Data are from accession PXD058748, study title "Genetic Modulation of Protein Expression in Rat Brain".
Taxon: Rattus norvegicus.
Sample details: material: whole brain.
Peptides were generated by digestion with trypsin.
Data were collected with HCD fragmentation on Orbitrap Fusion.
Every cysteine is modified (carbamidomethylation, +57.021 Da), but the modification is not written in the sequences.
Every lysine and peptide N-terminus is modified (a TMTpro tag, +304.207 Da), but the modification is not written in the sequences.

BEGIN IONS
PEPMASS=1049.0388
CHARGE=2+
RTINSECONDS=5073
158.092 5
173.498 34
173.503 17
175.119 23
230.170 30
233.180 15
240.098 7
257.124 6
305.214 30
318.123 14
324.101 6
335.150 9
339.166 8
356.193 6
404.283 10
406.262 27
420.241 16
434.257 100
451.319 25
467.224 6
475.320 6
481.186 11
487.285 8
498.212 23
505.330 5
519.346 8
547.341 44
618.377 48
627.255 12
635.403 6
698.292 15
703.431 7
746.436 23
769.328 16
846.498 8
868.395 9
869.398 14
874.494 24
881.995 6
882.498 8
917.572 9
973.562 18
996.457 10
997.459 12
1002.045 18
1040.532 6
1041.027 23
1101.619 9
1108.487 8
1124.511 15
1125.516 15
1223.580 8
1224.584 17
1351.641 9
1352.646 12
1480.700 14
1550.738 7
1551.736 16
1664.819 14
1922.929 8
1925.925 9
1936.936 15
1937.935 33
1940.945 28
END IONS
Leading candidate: ELAQQVQQVAAEYCR
Confidence in the match: 0.99
Mods: only the fixed ones | Chemical formula: C83[13C]7H146N24[15N]2O29S | Monoisotopic mass: 2096.0645 Da | Backbone bonds with an ion: 14 of 14 | Source protein: Probable ATP-dependent RNA helicase DDX5 (Ddx5, A0A8I6G4Y3) | Organism: Rattus norvegicus | Precursor neutral mass: 2096.063 Da | Residues whose order the peaks leave open: none
Matched peaks: 175.119 -> y1, 335.150 -> y2, 498.212 -> y3, 627.255 -> y4, 698.292 -> y5, 769.328 -> y6, 868.395 -> y7, 996.457 -> y8, 1124.511 -> y9, 1223.580 -> y10, 1351.641 -> y11, 1550.738 -> y13, 434.257 -> b1, 547.341 -> b2, 618.377 -> b3, 746.436 -> b4, 874.494 -> b5, 973.562 -> b6, 1101.619 -> b7, 158.092 -> y1-NH3, 318.123 -> y2-NH3, 481.186 -> y3-NH3, 406.262 -> a1, 519.346 -> a2, 846.498 -> a5, 1040.532 -> p-NH3(2+), 257.124 -> internal-QQ, 324.101 -> internal-YC, 356.193 -> internal-QQV, 305.214 -> intact tag, 997.459 -> y8 iso1, 1125.516 -> y9 iso1, 1352.646 -> y11 iso1